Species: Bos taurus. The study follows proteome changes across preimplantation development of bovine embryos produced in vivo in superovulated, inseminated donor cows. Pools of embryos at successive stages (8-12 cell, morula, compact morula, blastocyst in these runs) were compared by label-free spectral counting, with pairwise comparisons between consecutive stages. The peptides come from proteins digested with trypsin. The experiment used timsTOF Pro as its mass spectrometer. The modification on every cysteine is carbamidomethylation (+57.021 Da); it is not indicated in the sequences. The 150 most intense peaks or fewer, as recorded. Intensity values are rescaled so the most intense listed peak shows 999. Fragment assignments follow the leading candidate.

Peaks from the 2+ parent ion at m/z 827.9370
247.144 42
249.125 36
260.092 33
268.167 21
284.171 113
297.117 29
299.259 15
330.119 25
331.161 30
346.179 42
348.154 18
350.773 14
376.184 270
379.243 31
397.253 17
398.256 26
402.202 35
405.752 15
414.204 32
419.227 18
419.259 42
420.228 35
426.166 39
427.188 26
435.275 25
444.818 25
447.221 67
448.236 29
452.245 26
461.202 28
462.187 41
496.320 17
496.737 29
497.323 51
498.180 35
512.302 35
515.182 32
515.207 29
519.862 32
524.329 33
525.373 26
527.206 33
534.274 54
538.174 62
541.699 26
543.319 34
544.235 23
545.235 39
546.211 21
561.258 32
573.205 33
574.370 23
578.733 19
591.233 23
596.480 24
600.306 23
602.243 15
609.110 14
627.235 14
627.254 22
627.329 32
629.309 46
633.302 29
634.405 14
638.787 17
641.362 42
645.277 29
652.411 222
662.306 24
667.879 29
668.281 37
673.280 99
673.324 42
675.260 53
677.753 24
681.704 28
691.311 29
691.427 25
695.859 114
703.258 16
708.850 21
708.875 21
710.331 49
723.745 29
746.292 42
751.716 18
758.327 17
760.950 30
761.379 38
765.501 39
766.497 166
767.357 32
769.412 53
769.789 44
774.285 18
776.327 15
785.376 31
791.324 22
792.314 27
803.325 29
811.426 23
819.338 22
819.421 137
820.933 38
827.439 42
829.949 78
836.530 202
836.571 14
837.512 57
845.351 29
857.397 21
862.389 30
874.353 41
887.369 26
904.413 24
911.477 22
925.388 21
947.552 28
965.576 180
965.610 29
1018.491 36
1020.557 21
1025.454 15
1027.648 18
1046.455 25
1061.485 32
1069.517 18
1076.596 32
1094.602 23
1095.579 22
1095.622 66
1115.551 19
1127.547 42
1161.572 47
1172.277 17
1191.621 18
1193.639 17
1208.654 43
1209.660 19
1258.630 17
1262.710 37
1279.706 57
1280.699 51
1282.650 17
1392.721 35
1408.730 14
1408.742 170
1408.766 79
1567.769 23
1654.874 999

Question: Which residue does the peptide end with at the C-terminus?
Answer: K, lysine.

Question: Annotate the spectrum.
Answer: 247.144 (b2) | 284.171 (y2) | 348.154 (int FEA) | 376.184 (b3) | 379.243 (y3-H2O) | 397.253 (y3) | 419.227 (a4) | 447.221 (b4) | 496.320 (y4) | 544.235 (b5-NH3) | 561.258 (b5) | 652.411 (y6) | 673.280 (b6-NH3) | 695.859 (y13-H2O^2) | 765.501 (y7) | 769.412 (y14-H2O^2) | 819.338 (b7) | 819.421 (precursor-NH3^2) | 836.530 (y8) | 947.552 (y9-H2O) | 965.576 (y9) | 1076.596 (y10-H2O) | 1094.602 (y10) | 1191.621 (y11-NH3) | 1208.654 (y11) | 1209.660 (y11+i) | 1258.630 (b12) | 1279.706 (y12) | 1280.699 (y12+i) | 1408.742 (y13) | 1654.874 (precursor)

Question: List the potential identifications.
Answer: VFEANEEALGVVLHK (high, 99%)

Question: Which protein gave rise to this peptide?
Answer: Mitochondrial import inner membrane translocase subunit TIM44 (TIMM44, E1B844), residues 225 to 239 (other genes whose proteins hold it: 1).

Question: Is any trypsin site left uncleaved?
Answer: There are none.

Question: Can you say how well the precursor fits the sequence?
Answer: Calculated m/z 827.9436 implies an error of -8.0 ppm.

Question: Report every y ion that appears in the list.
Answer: y2, y3, y4, y6, y7, y8, y9, y10, y11, y12 and y13.